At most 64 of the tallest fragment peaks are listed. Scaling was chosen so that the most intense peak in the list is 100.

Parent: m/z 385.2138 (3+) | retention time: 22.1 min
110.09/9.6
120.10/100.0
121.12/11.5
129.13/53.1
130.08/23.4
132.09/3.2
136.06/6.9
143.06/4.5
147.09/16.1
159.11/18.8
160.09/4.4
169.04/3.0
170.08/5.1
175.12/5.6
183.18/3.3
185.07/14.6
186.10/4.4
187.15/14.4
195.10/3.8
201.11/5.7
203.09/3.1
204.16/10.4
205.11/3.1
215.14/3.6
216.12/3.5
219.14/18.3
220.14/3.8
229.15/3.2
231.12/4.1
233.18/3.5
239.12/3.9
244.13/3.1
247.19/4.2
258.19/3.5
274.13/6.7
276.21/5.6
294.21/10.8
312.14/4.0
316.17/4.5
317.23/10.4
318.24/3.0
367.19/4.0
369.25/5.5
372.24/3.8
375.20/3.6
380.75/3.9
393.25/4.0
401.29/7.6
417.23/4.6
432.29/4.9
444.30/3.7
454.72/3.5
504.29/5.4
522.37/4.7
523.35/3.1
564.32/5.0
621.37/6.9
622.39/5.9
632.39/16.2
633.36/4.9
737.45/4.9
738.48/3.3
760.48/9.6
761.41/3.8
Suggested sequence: FVFKAEDLGK
Match probability: 99%
Elemental formula: C55H84N12O15; Matched intensity: 54%; Bond coverage: 7 of 9; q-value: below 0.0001; Protein match: Uncharacterized protein (Nmar_1758, A9A3V4); Taxon: Nitrosopumilus maritimus; Order not fixed by the main ion series: F1-V2, A5-E6
Fragment ions: imm F 120.10; y1-H2O 129.13; y3^2 159.11; a2 219.14; y6 632.39; y1 147.09; y2-NH3 187.15; y3 317.23; y2 204.16; y7 760.48; y4 432.29; y6+i 633.36; b4 522.37; b2 247.19; y7^2 380.75; y7+i 761.41; b2-H2O 229.15

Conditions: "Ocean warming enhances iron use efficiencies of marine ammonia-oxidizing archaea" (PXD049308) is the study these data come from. This sample is of Nitrosopumilus maritimus SCM1 origin. Digested with trypsin. Which instrument? Orbitrap Fusion. Low-resolution MS/MS; allow 0.5 m/z on fragment masses.